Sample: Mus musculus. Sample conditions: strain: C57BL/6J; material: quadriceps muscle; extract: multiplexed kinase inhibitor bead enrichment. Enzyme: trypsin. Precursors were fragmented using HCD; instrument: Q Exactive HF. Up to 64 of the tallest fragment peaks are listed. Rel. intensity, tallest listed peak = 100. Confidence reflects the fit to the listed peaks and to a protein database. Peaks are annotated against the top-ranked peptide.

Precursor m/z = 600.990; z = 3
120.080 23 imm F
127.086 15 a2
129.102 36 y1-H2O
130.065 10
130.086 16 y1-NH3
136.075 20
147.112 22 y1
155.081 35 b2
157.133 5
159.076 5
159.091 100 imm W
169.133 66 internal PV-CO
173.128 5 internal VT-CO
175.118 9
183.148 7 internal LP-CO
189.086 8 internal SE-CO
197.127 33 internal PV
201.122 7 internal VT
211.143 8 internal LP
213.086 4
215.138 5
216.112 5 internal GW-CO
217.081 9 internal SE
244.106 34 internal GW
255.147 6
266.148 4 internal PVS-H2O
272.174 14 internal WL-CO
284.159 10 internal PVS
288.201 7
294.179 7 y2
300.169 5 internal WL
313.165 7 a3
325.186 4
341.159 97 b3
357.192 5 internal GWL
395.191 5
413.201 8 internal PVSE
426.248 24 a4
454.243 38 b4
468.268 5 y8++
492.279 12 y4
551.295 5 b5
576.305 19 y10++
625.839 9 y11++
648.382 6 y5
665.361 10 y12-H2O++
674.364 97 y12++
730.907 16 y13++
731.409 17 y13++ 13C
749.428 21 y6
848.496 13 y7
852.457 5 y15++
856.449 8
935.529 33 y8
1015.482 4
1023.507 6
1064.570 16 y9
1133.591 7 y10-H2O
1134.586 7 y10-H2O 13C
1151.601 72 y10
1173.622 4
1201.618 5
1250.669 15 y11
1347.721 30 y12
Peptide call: PGWLPVSESVTRPTFK
Certainty: confident
Could also be: nothing close
Cleavages seen: 14 of 15
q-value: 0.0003
From protein: Titin (Ttn, A2ASS6)
Location: 31666-31681
Neutral mass: 1799.948 Da
Stretches of unproven order: P13-T14